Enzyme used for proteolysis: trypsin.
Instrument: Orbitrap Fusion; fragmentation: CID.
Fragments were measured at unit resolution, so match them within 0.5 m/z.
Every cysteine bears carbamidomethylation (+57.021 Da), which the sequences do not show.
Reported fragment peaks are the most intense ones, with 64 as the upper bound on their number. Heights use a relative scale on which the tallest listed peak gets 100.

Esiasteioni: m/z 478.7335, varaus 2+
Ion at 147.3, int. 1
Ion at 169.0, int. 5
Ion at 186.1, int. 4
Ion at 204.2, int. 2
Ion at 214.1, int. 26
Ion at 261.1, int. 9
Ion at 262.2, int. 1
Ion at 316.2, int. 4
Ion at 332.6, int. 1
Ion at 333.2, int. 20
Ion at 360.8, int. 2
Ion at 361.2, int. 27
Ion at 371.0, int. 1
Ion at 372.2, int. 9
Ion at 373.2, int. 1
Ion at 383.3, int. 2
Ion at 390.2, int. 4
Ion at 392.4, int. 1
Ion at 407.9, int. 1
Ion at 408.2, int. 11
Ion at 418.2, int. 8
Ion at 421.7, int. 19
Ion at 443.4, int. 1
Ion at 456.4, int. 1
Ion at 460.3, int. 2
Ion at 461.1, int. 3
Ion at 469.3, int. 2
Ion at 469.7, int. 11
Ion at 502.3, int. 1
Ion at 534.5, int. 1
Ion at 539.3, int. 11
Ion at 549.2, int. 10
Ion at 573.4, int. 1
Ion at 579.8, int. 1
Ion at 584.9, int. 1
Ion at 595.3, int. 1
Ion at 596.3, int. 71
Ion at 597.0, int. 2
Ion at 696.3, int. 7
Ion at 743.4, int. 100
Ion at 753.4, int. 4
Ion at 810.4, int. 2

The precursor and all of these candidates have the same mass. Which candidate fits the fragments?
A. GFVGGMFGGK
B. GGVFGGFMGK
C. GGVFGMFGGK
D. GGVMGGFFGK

C, i.e. GGVFGMFGGK. Matched b and y ion counts: 12 for A, 12 for B, 16 for C and 8 for D.

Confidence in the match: secure, 99%
Identified fragments:
204.2: y2
261.1: y3
408.2: y4
539.3: y5
596.3: y6
743.4: y7
372.2: y7²⁺
421.7: y8²⁺
214.1: b3
361.2: b4
418.2: b5
549.2: b6
696.3: b7
753.4: b8
810.4: b9
333.2: a4
469.7: precursor-H2O²⁺